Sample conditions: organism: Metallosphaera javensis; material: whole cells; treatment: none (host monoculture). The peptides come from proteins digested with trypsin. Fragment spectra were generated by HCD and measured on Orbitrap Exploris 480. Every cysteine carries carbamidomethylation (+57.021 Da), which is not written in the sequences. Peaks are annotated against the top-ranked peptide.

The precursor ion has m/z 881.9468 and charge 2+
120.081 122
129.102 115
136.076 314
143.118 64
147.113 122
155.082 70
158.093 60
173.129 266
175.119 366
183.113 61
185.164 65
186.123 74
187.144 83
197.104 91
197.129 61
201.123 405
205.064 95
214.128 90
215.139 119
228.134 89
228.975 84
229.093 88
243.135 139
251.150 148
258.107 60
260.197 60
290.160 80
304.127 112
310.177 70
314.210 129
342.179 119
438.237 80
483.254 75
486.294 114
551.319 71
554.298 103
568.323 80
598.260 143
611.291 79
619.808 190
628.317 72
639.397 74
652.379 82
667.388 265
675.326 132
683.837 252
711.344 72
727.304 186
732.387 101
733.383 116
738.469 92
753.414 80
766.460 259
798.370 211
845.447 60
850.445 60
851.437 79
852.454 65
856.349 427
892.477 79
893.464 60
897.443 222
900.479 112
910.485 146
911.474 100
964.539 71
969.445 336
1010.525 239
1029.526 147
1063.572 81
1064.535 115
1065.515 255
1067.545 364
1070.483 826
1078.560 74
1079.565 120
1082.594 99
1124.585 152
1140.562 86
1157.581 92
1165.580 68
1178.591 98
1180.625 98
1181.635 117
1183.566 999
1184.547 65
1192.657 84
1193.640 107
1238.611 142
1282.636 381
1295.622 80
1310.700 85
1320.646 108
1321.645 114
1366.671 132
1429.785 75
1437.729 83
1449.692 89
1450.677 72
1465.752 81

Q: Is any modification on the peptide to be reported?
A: No modification to report.

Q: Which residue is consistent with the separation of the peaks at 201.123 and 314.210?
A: The gap comes to 113.087. The residue that fits is leucine or isoleucine (L/I), residue mass 113.084.

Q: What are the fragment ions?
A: 147.11 is y1 +K, 310.18 is y2 +Y, 438.24 is y3 +Q, 551.32 is y4 +L, 753.41 is y6 +TT, 900.48 is y7 +F, 1029.53 is y8 +E, 1157.58 is y9 +Q, 1320.65 is y10 +Y, 1449.69 is y11 +E, 201.12 is b2 +SL, 314.21 is b3 +I, 129.10 is y1-H2O, 1140.56 is y9-NH3, 183.11 is b2-H2O, 173.13 is a2, 120.08 is immonium F, 136.08 is immonium Y, 1321.65 is y10 13C

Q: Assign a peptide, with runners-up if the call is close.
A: SLIEYQEFTTLQYK
Posterior probability: 99%

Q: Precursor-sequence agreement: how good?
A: Since the calculated m/z is 881.9485, the error works out to -2.0 ppm.